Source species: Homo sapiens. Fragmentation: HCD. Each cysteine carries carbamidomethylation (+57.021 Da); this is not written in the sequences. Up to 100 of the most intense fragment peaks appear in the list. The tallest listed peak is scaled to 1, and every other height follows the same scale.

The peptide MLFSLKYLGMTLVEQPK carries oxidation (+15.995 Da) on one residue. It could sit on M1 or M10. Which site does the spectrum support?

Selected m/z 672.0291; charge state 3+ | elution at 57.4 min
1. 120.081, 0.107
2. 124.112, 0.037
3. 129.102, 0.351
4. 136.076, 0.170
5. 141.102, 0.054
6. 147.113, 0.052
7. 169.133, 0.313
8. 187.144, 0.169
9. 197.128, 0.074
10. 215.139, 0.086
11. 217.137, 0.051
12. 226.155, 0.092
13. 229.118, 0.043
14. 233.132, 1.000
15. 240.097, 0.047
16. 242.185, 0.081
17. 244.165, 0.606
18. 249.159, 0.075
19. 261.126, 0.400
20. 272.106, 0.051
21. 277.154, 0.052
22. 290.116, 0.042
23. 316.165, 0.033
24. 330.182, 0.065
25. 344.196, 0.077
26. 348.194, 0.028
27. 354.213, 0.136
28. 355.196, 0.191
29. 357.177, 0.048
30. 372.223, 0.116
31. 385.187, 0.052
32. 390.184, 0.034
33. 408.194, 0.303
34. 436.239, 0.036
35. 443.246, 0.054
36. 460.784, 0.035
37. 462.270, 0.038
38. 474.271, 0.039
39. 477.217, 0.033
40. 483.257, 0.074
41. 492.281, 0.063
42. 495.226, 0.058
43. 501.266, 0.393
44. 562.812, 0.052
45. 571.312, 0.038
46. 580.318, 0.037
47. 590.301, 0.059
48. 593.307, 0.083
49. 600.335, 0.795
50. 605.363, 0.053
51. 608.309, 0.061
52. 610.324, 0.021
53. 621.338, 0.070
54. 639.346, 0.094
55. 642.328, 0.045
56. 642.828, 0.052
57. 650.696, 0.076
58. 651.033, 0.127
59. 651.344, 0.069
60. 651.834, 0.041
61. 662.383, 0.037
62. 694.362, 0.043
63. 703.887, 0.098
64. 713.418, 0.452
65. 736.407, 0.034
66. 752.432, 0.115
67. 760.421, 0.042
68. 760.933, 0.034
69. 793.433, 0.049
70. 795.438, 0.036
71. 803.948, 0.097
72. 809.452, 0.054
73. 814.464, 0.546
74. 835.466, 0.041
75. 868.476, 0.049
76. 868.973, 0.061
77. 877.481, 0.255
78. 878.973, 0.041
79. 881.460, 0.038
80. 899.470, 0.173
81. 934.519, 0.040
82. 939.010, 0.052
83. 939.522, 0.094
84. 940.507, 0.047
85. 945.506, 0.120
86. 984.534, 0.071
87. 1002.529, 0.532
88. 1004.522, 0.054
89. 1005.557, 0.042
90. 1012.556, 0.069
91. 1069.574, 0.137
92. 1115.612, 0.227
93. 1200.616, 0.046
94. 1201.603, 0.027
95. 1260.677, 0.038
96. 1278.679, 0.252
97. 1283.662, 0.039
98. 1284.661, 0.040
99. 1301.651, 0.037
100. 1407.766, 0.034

The residue carrying it is M1: M[Oxidation]LFSLKYLGMTLVEQPK. M1 accounts for b2 at 261.126, b3 at 408.194 and y9 at 1002.529, which M10 cannot do.

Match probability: 0.99
Peak assignments: 120.08 (imm. F) | 129.10 (y1-H2O) | 136.08 (imm. Y) | 147.11 (y1) | 187.14 (TL-CO internal) | 197.13 (b2-CH4SO) | 215.14 (TL internal) | 226.16 (y2-H2O) | 229.12 (VE internal) | 233.13 (a2) | 242.19 (LK internal) | 244.17 (y2) | 249.16 (YL-CO internal) | 261.13 (b2) | 272.11 (GMT-H2O internal) | 277.15 (YL internal) | 290.12 (GMT internal) | 330.18 (LFS-H2O internal) | 344.20 (b3-CH4SO) | 348.19 (LFS internal) | 354.21 (y3-H2O) | 355.20 (y3-NH3) | 357.18 (VEQ internal) | 372.22 (y3) | 390.18 (b3-H2O) | 408.19 (b3) | 443.25 (TLVE internal) | 462.27 (KYLG internal) | 477.22 (b4-H2O) | 483.26 (y4-H2O) | 492.28 (SLKY internal) | 495.23 (b4) | 501.27 (y4) | 580.32 (a5) | 590.30 (b5-H2O) | 600.34 (y5) | 608.31 (b5) | 642.33 (b11-H2O++) | 642.83 (b11-H2O++ iso1) | 650.70 (precursor-CH4SO+++) | 651.03 (precursor-CH4SO+++ iso1) | 703.89 (y12++) | 713.42 (y6) | 736.41 (b6) | 795.44 (y14-NH3++) | 803.95 (y14++) | 814.46 (y7) | 835.47 (b7-CH4SO) | 868.48 (y15-H2O++) | 868.97 (y15-NH3++) | 877.48 (y15++) | 881.46 (b7-H2O) | 899.47 (b7) | 945.51 (y8) | 1002.53 (y9) | 1012.56 (b8) | 1069.57 (b9) | 1115.61 (y10) | 1200.62 (b10) | 1278.68 (y11) | 1283.66 (b11-H2O) | 1284.66 (b11-H2O iso1) | 1301.65 (b11)